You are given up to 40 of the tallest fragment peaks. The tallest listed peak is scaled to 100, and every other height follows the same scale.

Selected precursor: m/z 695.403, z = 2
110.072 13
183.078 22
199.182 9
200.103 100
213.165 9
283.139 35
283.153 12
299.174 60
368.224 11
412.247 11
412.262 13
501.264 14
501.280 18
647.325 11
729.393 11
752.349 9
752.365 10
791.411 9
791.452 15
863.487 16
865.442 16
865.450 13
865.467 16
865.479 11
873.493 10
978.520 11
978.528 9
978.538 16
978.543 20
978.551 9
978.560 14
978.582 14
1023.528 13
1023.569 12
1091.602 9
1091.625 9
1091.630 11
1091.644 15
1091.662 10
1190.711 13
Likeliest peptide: AQVIILNHPGQIS
Conf.: 0.99
Calculated monoisotopic mass: 1388.7776 Da; Share of listed intensity explained: 48%; Measured neutral mass: 1388.791 Da; Order not shown by the fragments: A1-Q2, N7-H8, P9-S13
Peak identities: 110.07 imm(H), 183.08 b2-NH3, 200.10 b2, 283.14 int(PGQ), 299.17 b3, 412.26 b4, 501.26 y5, 752.37 y7, 865.45 y8, 978.54 y9, 1091.63 y10, 1190.71 y11

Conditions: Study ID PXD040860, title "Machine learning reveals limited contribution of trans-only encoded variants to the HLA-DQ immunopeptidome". The sample was obtained from Homo sapiens. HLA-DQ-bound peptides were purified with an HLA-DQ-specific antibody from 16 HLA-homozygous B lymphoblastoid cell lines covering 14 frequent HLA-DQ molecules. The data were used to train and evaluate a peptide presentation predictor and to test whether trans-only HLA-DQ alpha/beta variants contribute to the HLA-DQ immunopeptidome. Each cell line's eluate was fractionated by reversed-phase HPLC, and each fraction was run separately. Sample conditions: run type: fraction series; strain: IHW09063; material: HLA-homozygous B lymphoblastoid cells; medium: RPMI with 15% fetal bovine serum and sodium pyruvate; extract: HLA-DQ-bound peptides (SPVL3 antibody affinity eluate); fraction: RP-HPLC fraction 20. No enzymatic digestion preceded the measurement of these peptides. These spectra were measured on TripleTOF 5600.